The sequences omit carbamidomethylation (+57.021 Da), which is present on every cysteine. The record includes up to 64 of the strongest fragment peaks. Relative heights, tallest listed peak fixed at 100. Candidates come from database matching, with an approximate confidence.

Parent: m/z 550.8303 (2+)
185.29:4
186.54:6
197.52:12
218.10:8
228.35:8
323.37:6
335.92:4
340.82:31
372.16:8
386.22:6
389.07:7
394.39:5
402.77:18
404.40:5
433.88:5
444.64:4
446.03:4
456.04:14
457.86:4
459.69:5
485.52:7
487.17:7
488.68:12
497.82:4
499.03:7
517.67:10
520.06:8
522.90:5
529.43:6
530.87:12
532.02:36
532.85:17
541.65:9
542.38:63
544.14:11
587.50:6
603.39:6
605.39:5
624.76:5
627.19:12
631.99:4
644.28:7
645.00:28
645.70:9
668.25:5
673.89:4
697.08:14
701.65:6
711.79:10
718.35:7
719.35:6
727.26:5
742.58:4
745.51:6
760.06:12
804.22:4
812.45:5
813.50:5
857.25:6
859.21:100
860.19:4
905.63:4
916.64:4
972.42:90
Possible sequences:
1) KIVDGWLAAK, confident
Chemical formula: C52H85N13O13; Calculated monoisotopic mass: 1099.6390 Da; Precursor error: +6.4 ppm; Share of listed intensity explained: 39%; Cleavages seen: 5 of 9; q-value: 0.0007; Protein: Deoxyribose-phosphate aldolase (deoC, A0A2T5IKD9); Order not shown by the fragments: G5-A8, A9-K10
Marked peaks:
185.29:4 <unassigned>
186.54:6 <unassigned>
197.52:12 <unassigned>
218.10:8 <y2>
228.35:8 <unassigned>
323.37:6 <unassigned>
335.92:4 <unassigned>
340.82:31 <b3>
372.16:8 <unassigned>
386.22:6 <unassigned>
389.07:7 <unassigned>
394.39:5 <unassigned>
402.77:18 <unassigned>
404.40:5 <unassigned>
433.88:5 <unassigned>
444.64:4 <unassigned>
446.03:4 <unassigned>
456.04:14 <b4>
457.86:4 <unassigned>
459.69:5 <unassigned>
485.52:7 <unassigned>
487.17:7 <unassigned>
488.68:12 <unassigned>
497.82:4 <unassigned>
499.03:7 <unassigned>
517.67:10 <unassigned>
520.06:8 <unassigned>
522.90:5 <unassigned>
529.43:6 <unassigned>
530.87:12 <unassigned>
532.02:36 <unassigned>
532.85:17 <unassigned>
541.65:9 <p-H2O(2+)>
542.38:63 <unassigned>
544.14:11 <unassigned>
587.50:6 <unassigned>
603.39:6 <unassigned>
605.39:5 <unassigned>
624.76:5 <unassigned>
627.19:12 <unassigned>
631.99:4 <unassigned>
644.28:7 <unassigned>
645.00:28 <y6>
645.70:9 <unassigned>
668.25:5 <unassigned>
673.89:4 <unassigned>
697.08:14 <unassigned>
701.65:6 <unassigned>
711.79:10 <unassigned>
718.35:7 <unassigned>
719.35:6 <unassigned>
727.26:5 <unassigned>
742.58:4 <unassigned>
745.51:6 <unassigned>
760.06:12 <y7>
804.22:4 <unassigned>
812.45:5 <unassigned>
813.50:5 <unassigned>
857.25:6 <unassigned>
859.21:100 <y8>
860.19:4 <y8 iso1>
905.63:4 <unassigned>
916.64:4 <unassigned>
972.42:90 <y9>

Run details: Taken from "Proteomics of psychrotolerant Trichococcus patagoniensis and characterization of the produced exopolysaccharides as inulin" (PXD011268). Species: Trichococcus patagoniensis. Recorded for this sample: strain: DSM 18806T; material: cells; treatment: growth at 0 °C; extract: French press lysate, in-gel tryptic digest; fraction: gel slice d. Digestion protease: trypsin. Measured on LTQ Orbitrap (CID). Fragment masses are of low resolution, good to about 0.5 m/z.